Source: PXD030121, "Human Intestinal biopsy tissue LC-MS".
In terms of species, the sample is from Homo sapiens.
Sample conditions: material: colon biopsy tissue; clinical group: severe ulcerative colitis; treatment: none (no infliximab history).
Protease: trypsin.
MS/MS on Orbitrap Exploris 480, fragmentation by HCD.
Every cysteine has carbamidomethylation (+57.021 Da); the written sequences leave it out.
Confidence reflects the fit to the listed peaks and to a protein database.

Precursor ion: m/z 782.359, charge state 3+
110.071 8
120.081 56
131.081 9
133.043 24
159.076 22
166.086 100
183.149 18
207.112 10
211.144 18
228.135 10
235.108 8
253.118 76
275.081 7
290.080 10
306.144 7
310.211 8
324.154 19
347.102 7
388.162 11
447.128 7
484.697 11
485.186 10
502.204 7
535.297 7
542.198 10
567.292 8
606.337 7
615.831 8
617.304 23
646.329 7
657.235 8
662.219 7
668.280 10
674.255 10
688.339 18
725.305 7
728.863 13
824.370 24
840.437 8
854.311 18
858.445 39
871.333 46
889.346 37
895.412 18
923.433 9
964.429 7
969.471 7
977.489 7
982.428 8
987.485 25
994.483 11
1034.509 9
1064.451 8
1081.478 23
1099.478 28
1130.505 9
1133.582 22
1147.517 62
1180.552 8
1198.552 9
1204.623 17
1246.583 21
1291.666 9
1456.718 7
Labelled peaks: y1 +F at 166.086, y2 +S at 253.118, y3 +A at 324.154, y6 +HGV at 617.304, y7 +A at 688.339, y9 +GL at 858.445, y10 +E at 987.485, y11 +C at 1147.517, y12 +V at 1246.583, y14 +PL at 1456.718, y14++ at 728.863, b3 +GGI at 228.135, b4 +C at 388.162, b5 +N at 502.204, b7 +GD at 674.255, b10 +GGT at 889.346, b12 +PL at 1099.478, b13 +V at 1198.552, y2-H2O at 235.108, y3-H2O at 306.144, y9-H2O at 840.437, y10-H2O at 969.471, b5-NH3 at 485.186, b6-NH3 at 542.198, b7-NH3 at 657.235, b10-H2O at 871.333, b12-H2O at 1081.478, b13-H2O at 1180.552, GT-CO internal at 131.081, GT internal at 159.076, PL-CO internal at 183.149, PL internal at 211.144, CN internal at 275.081, CE internal at 290.080, PLV internal at 310.211, CEG internal at 347.102, CNGD internal at 447.128, Imm-H at 110.071, Imm-F at 120.081, Imm-C(cam) at 133.043
Proposed sequence: GGICNGDGGTPLVCEGLAHGVASF (confidence 0.99)
Elemental formula: C98H153N29O34S2 | Matched intensity: 77% | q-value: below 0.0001 | From protein: Azurocidin (AZU1, P20160) | Protein positions: 194-217 | Taxon: Homo sapiens | Measured neutral mass: 2344.055 Da | Order not fixed by the main ion series: G1-I3, G6-D7, G8-T10, P11-L12, G16-L17, H19-V21